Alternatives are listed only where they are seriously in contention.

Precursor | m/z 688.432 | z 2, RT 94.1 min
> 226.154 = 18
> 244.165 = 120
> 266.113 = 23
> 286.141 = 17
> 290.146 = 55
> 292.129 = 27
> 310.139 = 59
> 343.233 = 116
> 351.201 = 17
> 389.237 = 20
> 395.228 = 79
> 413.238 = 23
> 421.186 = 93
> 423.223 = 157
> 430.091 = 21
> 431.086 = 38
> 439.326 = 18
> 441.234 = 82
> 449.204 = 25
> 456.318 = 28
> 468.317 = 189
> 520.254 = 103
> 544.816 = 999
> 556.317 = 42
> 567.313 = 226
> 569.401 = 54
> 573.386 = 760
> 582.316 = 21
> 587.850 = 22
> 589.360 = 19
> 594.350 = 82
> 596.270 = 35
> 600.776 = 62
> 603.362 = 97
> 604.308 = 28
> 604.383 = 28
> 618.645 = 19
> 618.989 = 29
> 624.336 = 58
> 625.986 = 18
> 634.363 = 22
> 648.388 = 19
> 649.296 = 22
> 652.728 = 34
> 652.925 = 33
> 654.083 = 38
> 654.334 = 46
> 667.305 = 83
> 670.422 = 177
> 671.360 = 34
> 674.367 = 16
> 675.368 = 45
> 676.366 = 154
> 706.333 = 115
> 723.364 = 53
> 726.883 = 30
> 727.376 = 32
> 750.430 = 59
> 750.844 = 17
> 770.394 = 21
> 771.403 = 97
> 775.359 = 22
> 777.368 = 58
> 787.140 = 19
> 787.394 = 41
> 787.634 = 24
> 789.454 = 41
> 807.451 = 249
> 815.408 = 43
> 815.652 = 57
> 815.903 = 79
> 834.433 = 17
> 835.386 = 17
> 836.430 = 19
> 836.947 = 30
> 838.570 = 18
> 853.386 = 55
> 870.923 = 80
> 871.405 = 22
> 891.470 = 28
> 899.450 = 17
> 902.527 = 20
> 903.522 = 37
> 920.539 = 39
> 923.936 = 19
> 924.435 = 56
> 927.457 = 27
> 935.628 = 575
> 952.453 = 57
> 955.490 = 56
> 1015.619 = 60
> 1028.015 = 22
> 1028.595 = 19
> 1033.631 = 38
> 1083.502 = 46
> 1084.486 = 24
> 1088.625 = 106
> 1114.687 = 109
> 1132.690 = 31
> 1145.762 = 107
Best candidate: ETPLPGVLLLVPK
How sure: 0.99
Elemental formula: C66H114N14O17; Calculated monoisotopic mass: 1374.8486 Da; Intensity explained: 38%; Backbone bonds with an ion: 7 of 12; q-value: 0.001; Precursor neutral mass: 1374.849 Da; Residues the ladder does not order: E1-T2, P3-L4, G6-L8, P12-K13
Labelled peaks:
* 573.386 = y11 2+
* 935.628 = y9
* 468.317 = y9 2+
* 423.223 = b4-H2O
* 676.366 = b7-H2O
* 244.165 = y2
* 343.233 = y3
* 1114.687 = b11-H2O
* 1145.762 = y11
* 441.234 = b4
* 1015.619 = b10-H2O
* 310.139 = b3-H2O
* 569.401 = y5
* 789.454 = b8-H2O
* 920.539 = b9
* 1033.631 = b10
* 1132.690 = b11
* 456.318 = y4
* 413.238 = a4
* 902.527 = b9-H2O
* 439.326 = int. VLLL
* 226.154 = y2-H2O
* 838.570 = y8

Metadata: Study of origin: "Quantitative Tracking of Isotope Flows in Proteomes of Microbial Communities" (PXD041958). The sample was digested using trypsin. For these measurements the instrument was LTQ Orbitrap Velos and fragmentation was done by CID.